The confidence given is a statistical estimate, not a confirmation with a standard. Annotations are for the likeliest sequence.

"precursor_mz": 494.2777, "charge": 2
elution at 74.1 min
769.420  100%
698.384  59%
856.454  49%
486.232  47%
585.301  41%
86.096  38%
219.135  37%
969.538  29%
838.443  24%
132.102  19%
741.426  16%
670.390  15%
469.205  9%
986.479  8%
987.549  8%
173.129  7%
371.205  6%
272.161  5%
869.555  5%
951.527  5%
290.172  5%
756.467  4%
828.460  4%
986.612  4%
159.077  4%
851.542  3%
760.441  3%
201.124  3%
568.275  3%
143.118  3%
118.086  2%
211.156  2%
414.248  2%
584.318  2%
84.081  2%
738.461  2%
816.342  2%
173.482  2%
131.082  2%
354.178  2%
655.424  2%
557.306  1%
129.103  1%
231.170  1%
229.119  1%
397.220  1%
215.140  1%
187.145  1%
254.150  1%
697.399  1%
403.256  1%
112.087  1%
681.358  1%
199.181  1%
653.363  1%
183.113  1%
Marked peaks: {"Imm-L/I": 86.096, "Imm-R-NH3": 112.087, "internal-AS-CO": 131.082, "y(1)": 132.102, "internal-AS": 159.077, "y(2)-H2O": 201.124, "y(2)": 219.135, "y(3)-H2O": 272.161, "y(3)": 290.172, "b(3)-NH3": 354.178, "b(3)": 371.205, "y(4)": 403.256, "b(4)-NH3": 469.205, "b(4)": 486.232, "a(5)": 557.306, "b(5)-NH3": 568.275, "b(5)": 585.301, "a(6)": 670.390, "b(6)-NH3": 681.358, "b(6)": 698.384, "a(7)": 741.426, "b(7)": 769.420, "a(8)": 828.460, "b(8)-H2O": 838.443, "b(8)": 856.454, "p": 987.549}
Peptide: RVDDVLASL
How sure: 0.99
Elemental formula: C42H74N12O15
Monoisotopic mass: 986.5397 Da
Precursor error: +1.2 ppm
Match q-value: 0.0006
Source protein: SEC14-like protein 1 (SEC14L1, Q92503)
Position in protein: 651-659
Organism: Homo sapiens
Observed mass: 986.541 Da
Order taken from the database: R1-D3

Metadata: Organism(s): Homo sapiens. Recorded for this sample: run type: fraction series; strain: SK-N-MC expressing HLA-A*02:01; material: cells; health: Ewing sarcoma; treatment: untreated; extract: HLA class I peptides (bb7.2 immunoprecipitation); fraction: 6. No protease was added before measurement. Instrument of acquisition: Orbitrap Fusion.